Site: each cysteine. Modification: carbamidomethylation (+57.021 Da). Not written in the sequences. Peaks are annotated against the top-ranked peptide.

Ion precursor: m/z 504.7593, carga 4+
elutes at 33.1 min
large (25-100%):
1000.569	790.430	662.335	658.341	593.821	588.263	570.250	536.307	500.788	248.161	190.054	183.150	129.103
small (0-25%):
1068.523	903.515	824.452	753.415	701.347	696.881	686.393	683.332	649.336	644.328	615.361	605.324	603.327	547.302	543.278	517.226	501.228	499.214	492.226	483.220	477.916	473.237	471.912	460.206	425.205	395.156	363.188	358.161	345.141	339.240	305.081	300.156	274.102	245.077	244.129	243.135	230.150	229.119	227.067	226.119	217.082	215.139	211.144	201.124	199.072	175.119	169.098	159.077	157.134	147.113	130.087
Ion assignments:
| m/z | ion |
|---|---|
| 147.113 | y1 |
| 248.161 | y2 |
| 363.188 | y3 |
| 492.226 | y4 |
| 662.335 | y6 |
| 790.430 | y7 |
| 903.515 | y8 |
| 1000.569 | y9 |
| 500.788 | y9 2+ |
| 536.307 | y10 2+ |
| 593.821 | y11 2+ |
| 658.341 | y12 2+ |
| 244.129 | b2 |
| 460.206 | b4 |
| 517.226 | b5 |
| 588.263 | b6 |
| 701.347 | b7 |
| 129.103 | y1-H2O |
| 130.087 | y1-NH3 |
| 230.150 | y2-H2O |
| 644.328 | y6-H2O |
| 649.336 | y12-H2O 2+ |
| 226.119 | b2-H2O |
| 499.214 | b5-H2O |
| 570.250 | b6-H2O |
| 683.332 | b7-H2O |
| 169.098 | internal AP |
| 183.150 | internal PL-CO |
| 199.072 | internal TN[Deamidated]-H2O |
| 211.144 | internal PL |
| 215.139 | internal LE-CO |
| 217.082 | internal TN[Deamidated] |
| 227.067 | internal ED-H2O |
| 243.135 | internal LE |
| 245.077 | internal ED |
| 274.102 | internal TN[Deamidated]G |
| 300.156 | internal GLE |
| 339.240 | internal PLK |
| 345.141 | internal TN[Deamidated]GA |
| 358.161 | internal LED |
Rank 1: DKTN[Deamidated]GALEDAPLKGLEDTK (secure)
PTMs: deamidation on N4
Chemical formula: C85H142N22O34
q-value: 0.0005
Source protein: Filensin (BFSP1, Q12934)
Protein positions: 380-398
Precursor neutral mass: 2015.008 Da
Order taken from the database: D1-K2, T3-N4, G14-L15

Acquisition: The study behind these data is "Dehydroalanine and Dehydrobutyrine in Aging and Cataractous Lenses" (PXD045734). The sample was sourced from Homo sapiens. Recorded for this sample: material: lens fiber cells; extract: urea-insoluble fraction. Peptides were generated by digestion with trypsin. Instrument = Q Exactive; fragmentation = HCD.